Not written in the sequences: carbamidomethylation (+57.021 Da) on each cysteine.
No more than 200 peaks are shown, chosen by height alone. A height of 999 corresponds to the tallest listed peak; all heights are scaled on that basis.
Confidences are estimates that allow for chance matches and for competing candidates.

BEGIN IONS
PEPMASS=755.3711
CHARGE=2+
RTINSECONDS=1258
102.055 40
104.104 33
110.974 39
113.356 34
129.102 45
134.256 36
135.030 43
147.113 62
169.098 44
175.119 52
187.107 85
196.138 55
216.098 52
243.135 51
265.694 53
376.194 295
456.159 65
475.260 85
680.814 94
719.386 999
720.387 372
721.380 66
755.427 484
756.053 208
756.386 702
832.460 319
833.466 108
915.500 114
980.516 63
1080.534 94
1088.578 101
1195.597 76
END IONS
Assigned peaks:
m/z 175.119: y1
m/z 376.194: y3
m/z 475.260: y4
m/z 719.386: y6
m/z 832.460: y7
m/z 1080.534: y9
m/z 187.107: b2
m/z 915.500: y8-CH4SO
m/z 169.098: b2-H2O
m/z 216.098: NT internal
m/z 102.055: imm(E)
m/z 720.387: y6 M+1
m/z 833.466: y7 M+1
Peptide call: VSENTM[+15.9949]LPFVSNR [firm, 99%]
Chemical formula: C64H104N18O22S; Theoretical neutral mass: 1508.7293 Da; Precursor error: -1.1 ppm; Bonds covered: 7 of 12; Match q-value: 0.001; Protein match: Tektin-3 (TEKT3, Q9BXF9); Position in protein: 75-87; Taxon: Homo sapiens; Observed mass: 1508.728 Da; Order not shown by the fragments: V1-S2, E3-N4, T5-M6, P8-F9, S11-N12

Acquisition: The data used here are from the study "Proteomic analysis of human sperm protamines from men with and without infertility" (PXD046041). The sample was sourced from Homo sapiens. The sample: material: sperm; extract: acid-extracted protamines, gel bands of protamine 1 and 2. Protein cleavage by trypsin. The spectra were recorded on Orbitrap Fusion Lumos.